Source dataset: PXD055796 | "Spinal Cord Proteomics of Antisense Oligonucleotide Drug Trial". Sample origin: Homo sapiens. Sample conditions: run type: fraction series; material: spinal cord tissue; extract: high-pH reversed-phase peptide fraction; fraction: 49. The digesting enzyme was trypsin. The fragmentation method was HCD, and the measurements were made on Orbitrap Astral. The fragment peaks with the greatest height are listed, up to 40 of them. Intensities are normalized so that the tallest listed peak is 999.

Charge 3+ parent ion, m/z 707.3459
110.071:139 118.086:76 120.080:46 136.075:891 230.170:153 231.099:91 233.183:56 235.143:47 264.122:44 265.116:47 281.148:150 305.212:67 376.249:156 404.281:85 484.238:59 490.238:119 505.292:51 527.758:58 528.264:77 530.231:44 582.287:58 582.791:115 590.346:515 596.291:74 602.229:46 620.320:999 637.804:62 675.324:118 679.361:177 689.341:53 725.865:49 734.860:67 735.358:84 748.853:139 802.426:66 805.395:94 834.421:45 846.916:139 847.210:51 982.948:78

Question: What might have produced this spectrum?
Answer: (+304.21)-VADPDHDHTGFLTEYV (very high, 99%)

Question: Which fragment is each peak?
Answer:
m/z 110.071: imm(H)
m/z 118.086: y1
m/z 120.080: imm(F)
m/z 136.075: imm(Y)
m/z 231.099: TE internal
m/z 281.148: y2
m/z 305.212: tag ion
m/z 404.281: b1
m/z 527.758: b7++
m/z 590.346: b3
m/z 596.291: b8++
m/z 602.229: PDHDH internal
m/z 637.804: b9-H2O++
m/z 675.324: b10++
m/z 748.853: b11++
m/z 802.426: b5
m/z 805.395: b12++
m/z 846.916: b13-H2O++

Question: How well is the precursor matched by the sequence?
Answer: The calculated m/z equals 707.3467; accordingly, the error equals -1.1 ppm.

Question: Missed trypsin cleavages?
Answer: Missed sites: 0.

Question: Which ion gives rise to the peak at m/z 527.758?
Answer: The signal at m/z 527.758 corresponds to b7++, namely the first 7 residues (VADPDHD), charge 2+.